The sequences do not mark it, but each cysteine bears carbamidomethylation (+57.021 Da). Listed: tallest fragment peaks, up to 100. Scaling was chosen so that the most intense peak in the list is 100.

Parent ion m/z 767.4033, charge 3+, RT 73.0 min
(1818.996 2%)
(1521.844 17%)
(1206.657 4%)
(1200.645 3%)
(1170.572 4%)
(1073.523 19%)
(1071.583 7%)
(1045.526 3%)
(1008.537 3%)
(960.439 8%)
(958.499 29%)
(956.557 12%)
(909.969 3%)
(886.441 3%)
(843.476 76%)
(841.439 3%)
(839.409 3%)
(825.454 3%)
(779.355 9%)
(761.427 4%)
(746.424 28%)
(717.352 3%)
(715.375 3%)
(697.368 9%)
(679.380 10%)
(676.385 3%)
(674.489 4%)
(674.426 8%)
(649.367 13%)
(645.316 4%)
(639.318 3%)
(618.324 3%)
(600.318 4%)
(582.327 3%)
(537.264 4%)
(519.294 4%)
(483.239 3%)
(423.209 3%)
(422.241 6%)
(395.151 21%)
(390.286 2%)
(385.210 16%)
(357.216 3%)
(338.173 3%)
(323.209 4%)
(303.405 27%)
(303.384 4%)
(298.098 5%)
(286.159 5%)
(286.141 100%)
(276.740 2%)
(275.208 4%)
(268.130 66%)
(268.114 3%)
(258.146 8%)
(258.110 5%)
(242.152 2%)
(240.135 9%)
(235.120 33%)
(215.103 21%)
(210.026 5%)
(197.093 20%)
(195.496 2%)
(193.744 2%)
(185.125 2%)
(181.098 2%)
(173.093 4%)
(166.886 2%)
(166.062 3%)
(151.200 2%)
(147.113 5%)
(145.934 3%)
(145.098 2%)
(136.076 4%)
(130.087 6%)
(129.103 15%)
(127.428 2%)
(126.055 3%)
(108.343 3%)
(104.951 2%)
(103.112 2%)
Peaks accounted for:
* 147.113 = y1
* 275.208 = y2
* 649.367 = y6
* 746.424 = y7
* 843.476 = y8
* 422.241 = y8(2+)
* 956.557 = y9
* 1071.583 = y10
* 1521.844 = y14
* 761.427 = y14(2+)
* 841.439 = y15(2+)
* 909.969 = y16(2+)
* 958.499 = y17(2+)
* 215.103 = b2
* 286.141 = b3
* 385.210 = b4
* 779.355 = b7
* 129.103 = y1-H2O
* 130.087 = y1-NH3
* 197.093 = b2-H2O
* 268.130 = b3-H2O
* 258.146 = a3
* 357.216 = a4
* 145.098 = int. TA-CO
* 173.093 = int. TA
* 235.120 = int. PH
* 298.098 = int. HC
* 323.209 = int. PPK
* 395.151 = int. PHC
* 483.239 = int. CPPK
* 582.327 = int. PKQDL
* 600.318 = int. PPGGYK
* 679.380 = int. PPKQDL
* 717.352 = int. PHCPPK
* 136.076 = Imm-Y
Sequences that fit:
1) [Acetyl]-ATAVPHCPPKQDLPPPGGYKK, firm
Mods: acetylation on the N-terminus
Monoisotopic mass: 2299.1783 Da
Mass error: +4.2 ppm
Share of listed intensity explained: 74%
Bond coverage: 13 of 20
Organism: Drosophila melanogaster
Observed mass: 2299.188 Da
Order taken from the database: A1-T2, P8-Q11, P16-Y19

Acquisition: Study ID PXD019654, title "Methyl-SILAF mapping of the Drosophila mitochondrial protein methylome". The sample was sourced from Drosophila melanogaster. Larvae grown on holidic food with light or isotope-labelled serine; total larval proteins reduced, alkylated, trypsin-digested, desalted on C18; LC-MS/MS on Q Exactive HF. The sample was digested using trypsin. Spectra were acquired by HCD fragmentation.